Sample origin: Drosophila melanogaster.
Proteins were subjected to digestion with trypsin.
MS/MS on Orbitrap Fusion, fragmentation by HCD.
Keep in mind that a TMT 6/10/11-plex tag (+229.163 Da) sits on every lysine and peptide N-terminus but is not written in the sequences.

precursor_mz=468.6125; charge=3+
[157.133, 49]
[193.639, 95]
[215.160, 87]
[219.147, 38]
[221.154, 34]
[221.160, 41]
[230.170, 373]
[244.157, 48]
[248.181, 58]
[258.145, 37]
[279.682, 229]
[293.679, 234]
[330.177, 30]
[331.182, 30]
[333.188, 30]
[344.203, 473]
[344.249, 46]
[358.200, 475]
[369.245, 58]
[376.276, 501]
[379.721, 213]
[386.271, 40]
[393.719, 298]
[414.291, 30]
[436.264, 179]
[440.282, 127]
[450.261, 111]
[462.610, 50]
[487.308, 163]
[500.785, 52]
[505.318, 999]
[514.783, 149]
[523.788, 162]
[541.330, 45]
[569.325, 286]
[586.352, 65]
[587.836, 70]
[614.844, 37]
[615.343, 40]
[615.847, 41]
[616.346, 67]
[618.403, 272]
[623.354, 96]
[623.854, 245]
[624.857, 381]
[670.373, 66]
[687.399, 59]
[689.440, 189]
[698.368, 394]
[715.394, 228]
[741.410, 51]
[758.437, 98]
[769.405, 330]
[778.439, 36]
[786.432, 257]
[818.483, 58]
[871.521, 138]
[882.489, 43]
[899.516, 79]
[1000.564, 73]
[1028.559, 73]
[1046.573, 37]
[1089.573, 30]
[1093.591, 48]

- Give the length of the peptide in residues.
  Residue count: 8.

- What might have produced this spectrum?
  - RAEEAIEK, near certain, 99%

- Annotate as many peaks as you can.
  - b1(2+), 193.639
- cleaved tag, 230.170
- y2-H2O(2+), 244.157
- b3(2+), 293.679
- b4(2+), 358.200
- y1, 376.276
- b1, 386.271
- b5(2+), 393.719
- b2-NH3, 440.282
- b6(2+), 450.261
- prec-H2O(3+), 462.610
- y2-H2O, 487.308
- y2, 505.318
- b7(2+), 514.783
- b3-NH3, 569.325
- b3, 586.352
- y3, 618.403
- a4, 687.399
- y4, 689.440
- b4-NH3, 698.368
- b4, 715.394
- a5, 758.437
- b5-NH3, 769.405
- b5, 786.432
- y5, 818.483
- a6, 871.521
- b6-NH3, 882.489
- b6, 899.516
- a7, 1000.564
- b7, 1028.559

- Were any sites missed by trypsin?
  Count: 1. Location: after R1.